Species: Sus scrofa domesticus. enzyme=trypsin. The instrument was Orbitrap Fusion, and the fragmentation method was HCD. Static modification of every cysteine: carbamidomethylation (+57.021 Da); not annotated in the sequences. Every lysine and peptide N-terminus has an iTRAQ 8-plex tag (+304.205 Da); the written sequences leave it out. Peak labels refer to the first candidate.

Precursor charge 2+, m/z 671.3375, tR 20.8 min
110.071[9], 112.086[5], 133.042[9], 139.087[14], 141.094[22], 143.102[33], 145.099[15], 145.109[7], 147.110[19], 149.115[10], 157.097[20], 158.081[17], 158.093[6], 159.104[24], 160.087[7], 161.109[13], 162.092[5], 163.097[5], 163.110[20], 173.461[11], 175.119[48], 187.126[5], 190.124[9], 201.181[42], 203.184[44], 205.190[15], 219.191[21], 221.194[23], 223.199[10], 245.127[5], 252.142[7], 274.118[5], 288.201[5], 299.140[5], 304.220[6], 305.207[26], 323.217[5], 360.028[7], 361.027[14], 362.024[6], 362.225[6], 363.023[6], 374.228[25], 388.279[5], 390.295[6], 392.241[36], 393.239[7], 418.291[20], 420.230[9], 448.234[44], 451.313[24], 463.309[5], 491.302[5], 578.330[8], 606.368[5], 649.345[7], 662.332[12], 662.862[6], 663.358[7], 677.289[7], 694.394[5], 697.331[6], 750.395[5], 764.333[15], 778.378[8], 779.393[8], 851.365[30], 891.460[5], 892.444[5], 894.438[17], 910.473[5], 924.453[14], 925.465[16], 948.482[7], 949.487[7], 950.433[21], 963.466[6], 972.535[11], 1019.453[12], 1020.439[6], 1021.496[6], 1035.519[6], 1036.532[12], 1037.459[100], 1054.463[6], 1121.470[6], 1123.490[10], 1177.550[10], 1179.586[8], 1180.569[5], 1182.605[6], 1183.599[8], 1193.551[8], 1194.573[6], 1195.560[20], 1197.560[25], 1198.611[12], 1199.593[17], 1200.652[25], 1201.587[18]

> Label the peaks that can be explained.
112.086 is R-17 immonium, 133.042 is C(cam) immonium, 158.093 is y1-17, 175.119 is y1, 288.201 is y2, 392.241 is b1, 448.234 is y3, 463.309 is a2, 662.332 is parent-18^2+, 764.333 is y7, 851.365 is y8, 894.438 is b7, 950.433 is y9, 1054.463 is b8

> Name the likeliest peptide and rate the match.
SVSSGGDCIR (prob. 99%)

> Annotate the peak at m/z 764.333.
At m/z 764.333 the ion is y7, which denotes the last 7 residues (SGGDCIR), charge 1+.

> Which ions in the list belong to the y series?
y1, y2, y3, y7, y8 and y9.

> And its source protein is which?
Laminin subunit alpha-2 (A0A8D1AS40), residues 2256 to 2265 (other genes whose proteins hold it: 17).

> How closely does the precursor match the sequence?
The calculated value is m/z 671.3403, and the resulting error is -4.2 ppm.